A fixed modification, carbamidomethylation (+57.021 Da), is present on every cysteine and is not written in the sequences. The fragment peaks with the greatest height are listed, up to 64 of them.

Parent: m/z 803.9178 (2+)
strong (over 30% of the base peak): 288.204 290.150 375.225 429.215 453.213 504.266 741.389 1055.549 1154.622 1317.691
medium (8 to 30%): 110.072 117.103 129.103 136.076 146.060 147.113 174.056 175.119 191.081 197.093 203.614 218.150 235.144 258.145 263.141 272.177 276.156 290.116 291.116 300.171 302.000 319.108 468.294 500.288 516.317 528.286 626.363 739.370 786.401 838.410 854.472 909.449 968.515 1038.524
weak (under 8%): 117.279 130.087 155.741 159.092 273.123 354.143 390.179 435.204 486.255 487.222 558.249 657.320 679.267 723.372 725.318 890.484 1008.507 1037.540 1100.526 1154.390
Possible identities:
  VW(kyn)YVSNIDGTHIAK, 85%
Molecular formula: C73H111N19O22
Explained intensity: 52%
Backbone bonds with an ion: 10 of 13
Protein: Glucose-6-phosphate isomerase (GPI, P06744)
Position in protein: 181-194
Neutral mass: 1605.821 Da
Stretches of unproven order: V1-W2, G9-T10, H11-I12
Annotated peaks:
* 147.113 = y1 +K
* 218.150 = y2 +A
* 468.294 = y4 +HI
* 626.363 = y6 +GT
* 741.389 = y7 +D
* 854.472 = y8 +I
* 968.515 = y9 +N
* 1055.549 = y10 +S
* 1154.622 = y11 +V
* 1317.691 = y12 +Y
* 290.150 = b2 +VW(kyn)
* 453.213 = b3 +Y
* 129.103 = y1-H2O
* 130.087 = y1-NH3
* 1037.540 = y10-H2O
* 1038.524 = y10-NH3
* 435.204 = b3-H2O
* 235.144 = int(YV-CO)
* 263.141 = int(YV)
* 354.143 = int(W(kyn)Y)
* 110.072 = immonium H
* 136.076 = immonium Y
* 159.092 = immonium W

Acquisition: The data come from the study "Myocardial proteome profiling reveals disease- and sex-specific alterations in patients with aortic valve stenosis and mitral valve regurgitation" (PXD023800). The sample was sourced from Homo sapiens. SDS lysis, bead homogenisation, SP3 clean-up, trypsin/LysC digestion, StageTips; pooled peptide reference; nanoLC C18 200-min gradient; Q Exactive HF-X Top20 DDA (reference) or Orbitrap Fusion (individual samples); label-free. Sample details: run type: pooled QC; method: Q Exactive HF-X, label-free data-dependent acquisition, unfractionated. Cleaved with trypsin. The method of fragmentation was HCD.